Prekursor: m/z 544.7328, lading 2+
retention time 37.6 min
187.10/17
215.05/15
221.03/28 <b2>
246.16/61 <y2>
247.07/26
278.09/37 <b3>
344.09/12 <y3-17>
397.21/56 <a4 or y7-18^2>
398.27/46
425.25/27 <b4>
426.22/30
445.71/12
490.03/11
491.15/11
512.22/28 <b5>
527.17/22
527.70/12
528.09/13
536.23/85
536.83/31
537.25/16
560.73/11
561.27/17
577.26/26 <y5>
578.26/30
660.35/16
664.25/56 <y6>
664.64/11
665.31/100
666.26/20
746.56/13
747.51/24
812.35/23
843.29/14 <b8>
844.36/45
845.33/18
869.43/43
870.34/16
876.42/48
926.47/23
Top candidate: YGGFSSEDAR (0.99)
Formula: C46H65N13O18
Mass error: -5.5 ppm
Explained intensity: 30%
Bond coverage: 5 of 9
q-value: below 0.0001
Protein match: ENTH domain-containing protein (AB1Y20_006029, A0AB34J237)
Protein's organism: Prymnesium parvum
Stretches of unproven order: Y1-G2, S6-D8, A9-R10

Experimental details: Sample species: Prymnesium parvum. Bottom-up label-free proteomics of the haptophyte alga Prymnesium parvum strain 12B1, aimed at finding tryptic peptides that confirm expression of the putative giant PKZILLA polyketide synthase proteins. One cell pellet was digested and injected three times as technical replicates. Experimental condition: strain: 12B1; material: lyophilized cell pellet; extract: tryptic peptides (urea/SDS lysate). The enzyme used for digestion was trypsin. Instrument: Orbitrap Fusion (fragmentation by CID). Fragment masses are of low resolution, good to about 0.5 m/z.